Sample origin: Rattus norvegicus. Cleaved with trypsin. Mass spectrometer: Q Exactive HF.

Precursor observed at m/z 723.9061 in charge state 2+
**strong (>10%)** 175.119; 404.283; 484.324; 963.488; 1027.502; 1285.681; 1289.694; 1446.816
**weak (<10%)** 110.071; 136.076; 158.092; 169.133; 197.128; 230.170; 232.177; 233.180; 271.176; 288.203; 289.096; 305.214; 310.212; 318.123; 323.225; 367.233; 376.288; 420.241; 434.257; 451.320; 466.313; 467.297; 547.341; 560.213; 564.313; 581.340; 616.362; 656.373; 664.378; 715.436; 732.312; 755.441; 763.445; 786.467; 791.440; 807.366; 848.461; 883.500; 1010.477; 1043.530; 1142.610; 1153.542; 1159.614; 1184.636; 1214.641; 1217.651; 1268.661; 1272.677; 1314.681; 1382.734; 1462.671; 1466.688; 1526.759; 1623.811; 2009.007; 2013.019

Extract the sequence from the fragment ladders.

The precursor, m/z 723.9061 with charge state 2+, has neutral mass 1445.798 Da.

The y series is read from the C-terminus and starts from water plus a proton (19.018):
y1 175.119: +156.101 = R
y2 288.203: +113.084 = L/I
y4 484.324: +196.121 = a gap that may be P + V (this step gives no order)
y6 656.373: +172.049 = a gap that may be D + G (this step gives no order)
y7 755.441: +99.068 = V
y8 883.500: +128.059 = Q
y9 1043.530: +160.030 = C(+57.02)
Last y ion to MH+: 403.27 = V with the terminal +304.21

Beginning at a proton (1.007), read the b ions from the N-terminus:
b1 404.283: +403.276 = V with the terminal +304.21
b2 564.313: +160.030 = C(+57.02)
b4 791.440: +227.127 = a gap that may be A + R, or L/I + N, or Q + V (this step gives no order)
b5 848.461: +57.021 = G
b6 963.488: +115.027 = D
b8 1159.614: +196.126 = a gap that may be P + V (this step gives no order)
Gap from the last b ion to MH+ - H2O: 269.18 = a gap that may be L/I + R (this step gives no order)

Result: (tmtpro)-VC(cam)QVGD(196.126 Da)LR, incomplete where a mass is shown. I and L are not distinguished.

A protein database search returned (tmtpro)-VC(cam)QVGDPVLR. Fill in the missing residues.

PV accounts for the 196.126 gap (calc. 196.121).
Whole peptide: calculated 1445.799 Da, measured 1445.798.

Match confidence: secure, 99%
Annotation: 158.09 y1-NH3; 169.13 PV-CO internal; 175.12 y1; 197.13 PV internal; 271.18 y2-NH3; 288.20 y2; 289.10 C(cam)Q internal; 305.21 tag ion; 310.21 PVL internal; 376.29 a1; 404.28 b1; 466.31 y4-H2O; 467.30 y4-NH3; 484.32 y4; 564.31 b2; 581.34 y5-H2O; 656.37 y6; 664.38 a3; 755.44 y7; 763.45 a4; 791.44 b4; 848.46 b5; 883.50 y8; 963.49 b6; 1043.53 y9; 1159.61 b8
Likely interfering peptide: (tmtpro)-DPVVAYYC(cam)R/2 at m/z 723.87, with 616.36 b3; 715.44 b4; 732.31 y5; 786.47 b5; 1027.50 y8